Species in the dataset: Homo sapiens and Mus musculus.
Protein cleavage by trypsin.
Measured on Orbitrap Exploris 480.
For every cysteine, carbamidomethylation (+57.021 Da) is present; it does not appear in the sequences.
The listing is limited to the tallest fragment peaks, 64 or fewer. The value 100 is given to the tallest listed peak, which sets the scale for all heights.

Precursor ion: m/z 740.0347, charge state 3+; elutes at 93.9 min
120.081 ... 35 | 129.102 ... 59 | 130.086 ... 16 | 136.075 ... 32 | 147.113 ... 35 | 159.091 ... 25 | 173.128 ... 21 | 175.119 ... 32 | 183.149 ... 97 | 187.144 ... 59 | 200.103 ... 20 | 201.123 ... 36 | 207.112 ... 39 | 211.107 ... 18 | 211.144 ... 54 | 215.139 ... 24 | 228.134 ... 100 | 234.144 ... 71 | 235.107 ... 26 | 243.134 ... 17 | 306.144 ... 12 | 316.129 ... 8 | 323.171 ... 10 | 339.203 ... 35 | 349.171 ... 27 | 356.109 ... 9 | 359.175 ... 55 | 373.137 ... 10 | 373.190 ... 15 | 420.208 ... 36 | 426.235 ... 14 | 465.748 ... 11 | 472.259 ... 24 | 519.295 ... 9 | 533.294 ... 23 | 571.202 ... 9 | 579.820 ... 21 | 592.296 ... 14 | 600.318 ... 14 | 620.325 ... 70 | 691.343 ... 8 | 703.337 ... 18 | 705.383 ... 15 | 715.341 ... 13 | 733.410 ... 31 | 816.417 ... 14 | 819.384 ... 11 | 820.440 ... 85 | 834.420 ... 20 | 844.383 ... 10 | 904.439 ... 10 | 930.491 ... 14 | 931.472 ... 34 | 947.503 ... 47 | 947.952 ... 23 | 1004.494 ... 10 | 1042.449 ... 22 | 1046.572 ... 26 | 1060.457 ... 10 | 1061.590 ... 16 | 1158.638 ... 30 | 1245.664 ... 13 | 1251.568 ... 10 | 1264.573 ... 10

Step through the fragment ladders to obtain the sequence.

The precursor, m/z 740.0347 with charge state 3+, has neutral mass 2217.082 Da.

Take water plus a proton (19.018) as the start and read the y series from the C-terminus:
y1 147.113: +128.095 = K
y2 234.144: +87.031 = S
y3 349.171: +115.027 = D
y4 420.208: +71.037 = A
y5 533.294: +113.086 = L/I
y6 620.325: +87.031 = S
y7 733.410: +113.085 = L/I
y8 820.440: +87.030 = S
y10 1061.590: +241.150 = a gap that fits L/I + Q (order open)
y11 1158.638: +97.048 = P
y12 1245.664: +87.026 = S
Delta (MH+ - last y): 972.43 = a stretch that the mass alone does not identify

b ions in order from the N-terminus, measured from a proton (1.007):
b2 228.134: +227.127 = a gap that fits A + R, or L/I + N, or Q + V (order open)
b3 359.175: +131.041 = M
b4 472.259: +113.084 = L/I
b5 600.318: +128.059 = Q
b6 715.341: +115.023 = D
b7 844.383: +129.042 = E
b9 1060.457: +216.074 = a gap that fits D + T, or E + S (order open)

Joining the ladders at b 844.383 and y 1245.664: 129.05 = E

These steps get as far as {227.127}MLQDEESP{241.150}SLSLADSK, leaving the gaps open. L stands for leucine or isoleucine, which have the same mass.

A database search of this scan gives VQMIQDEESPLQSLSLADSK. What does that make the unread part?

227.127 = VQ (calculated 227.127)
241.150 = LQ (calculated 241.143)
Calculated mass 2217.083 Da; observed 2217.082 Da.

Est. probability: 99%
Explained peaks:
228.134 b2
183.149 internal-PL-28
820.440 y8
234.144 y2
620.325 y6
129.102 y1-18
359.175 b3
211.144 internal-PL
201.123 internal-SL
420.208 y4
339.203 internal-PLQ
147.113 y1
931.472 y9-17
733.410 y7
1158.638 y11
349.171 y3
472.259 b4
533.294 y5
1042.449 b9-18
173.128 internal-SL-28
579.820 y11^2
211.107 b2-17
1061.590 y10
130.086 y1-17
373.190 internal-QMI
930.491 y9-18
426.235 internal-SPLQ
600.318 b5
1245.664 y12
715.341 b6
465.748 y9-18^2
373.137 internal-QDE
1060.457 b9
844.383 b7